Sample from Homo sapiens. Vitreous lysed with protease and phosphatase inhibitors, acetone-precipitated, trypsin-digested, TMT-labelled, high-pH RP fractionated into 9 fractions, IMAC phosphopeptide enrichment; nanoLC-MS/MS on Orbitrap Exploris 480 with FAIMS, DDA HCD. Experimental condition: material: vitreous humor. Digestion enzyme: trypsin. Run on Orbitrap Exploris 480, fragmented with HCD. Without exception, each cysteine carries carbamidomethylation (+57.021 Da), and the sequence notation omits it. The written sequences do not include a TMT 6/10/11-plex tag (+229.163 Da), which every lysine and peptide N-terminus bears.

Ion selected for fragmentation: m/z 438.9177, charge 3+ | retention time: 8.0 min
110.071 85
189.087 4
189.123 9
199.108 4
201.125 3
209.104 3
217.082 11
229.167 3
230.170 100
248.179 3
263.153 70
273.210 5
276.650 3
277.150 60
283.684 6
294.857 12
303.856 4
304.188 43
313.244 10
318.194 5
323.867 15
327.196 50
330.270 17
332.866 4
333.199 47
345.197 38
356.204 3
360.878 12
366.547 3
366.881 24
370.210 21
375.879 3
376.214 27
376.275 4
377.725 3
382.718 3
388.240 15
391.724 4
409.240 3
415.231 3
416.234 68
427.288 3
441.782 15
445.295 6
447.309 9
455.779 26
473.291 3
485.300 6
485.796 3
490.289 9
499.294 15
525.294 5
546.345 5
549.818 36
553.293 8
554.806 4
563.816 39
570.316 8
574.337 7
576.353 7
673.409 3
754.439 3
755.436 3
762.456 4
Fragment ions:
189.12,y(2) +VA
762.46,y(5) +KSE
345.20,b(1) +D
416.23,b(2) +A
553.29,b(3) +H
277.15,b(3)^2+
455.78,b(4)^2+ +K
499.29,b(5)^2+ +S
563.82,b(6)^2+ +E
490.29,b(5)-H2O^2+
554.81,b(6)-H2O^2+
388.24,a(2)
525.29,a(3)
574.34,int KSE
673.41,int KSEV
110.07,Imm-H
230.17,tag ion
Possible identities:
  DAHKSEVA (98%)
PTMs: only the fixed ones | Molecular formula: C51[13C]8H97N13[15N]2O18 | Protein match: Albumin (ALB, P02768) | Organism: Homo sapiens | Neutral mass: 1313.731 Da | Cleavage: one end was not made by the enzyme | Order not fixed by the main ion series: V7-A8